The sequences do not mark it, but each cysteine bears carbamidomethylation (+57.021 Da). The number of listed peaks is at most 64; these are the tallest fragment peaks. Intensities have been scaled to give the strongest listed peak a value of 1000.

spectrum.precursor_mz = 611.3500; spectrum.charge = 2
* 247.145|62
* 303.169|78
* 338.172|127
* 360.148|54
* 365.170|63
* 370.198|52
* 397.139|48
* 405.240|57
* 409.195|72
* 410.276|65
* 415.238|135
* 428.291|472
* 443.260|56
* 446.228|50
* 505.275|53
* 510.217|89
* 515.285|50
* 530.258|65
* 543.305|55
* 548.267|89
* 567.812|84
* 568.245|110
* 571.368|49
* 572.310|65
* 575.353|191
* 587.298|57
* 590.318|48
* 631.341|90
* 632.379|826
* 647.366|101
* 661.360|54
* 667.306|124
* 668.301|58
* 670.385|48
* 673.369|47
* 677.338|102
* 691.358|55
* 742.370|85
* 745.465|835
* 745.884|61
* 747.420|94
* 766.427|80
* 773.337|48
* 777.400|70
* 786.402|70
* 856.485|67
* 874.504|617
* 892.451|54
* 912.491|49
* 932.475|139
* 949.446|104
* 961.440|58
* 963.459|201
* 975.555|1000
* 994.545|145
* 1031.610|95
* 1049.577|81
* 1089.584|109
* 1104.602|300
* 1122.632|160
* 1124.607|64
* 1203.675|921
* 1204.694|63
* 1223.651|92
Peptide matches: {"VFTELGFPIAK": "50%", "VFTEIGFPIAK": "50%"}
Mass alone cannot separate the I and L versions.
Neutral mass: 1220.685 Da
Peak assignments for the leading candidate:
mz,ion
975.56,y9
745.47,y7
632.38,y6
874.50,y8
428.29,y4
1104.60,y10-H2O
575.35,y5
1122.63,y10
415.24,LGFP internal
856.49,y8-H2O
410.28,y4-H2O
572.31,b5-H2O
247.15,b2
590.32,b5

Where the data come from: The specimen is from Flavobacterium johnsoniae. enzyme=trypsin. These spectra were measured on timsTOF Pro.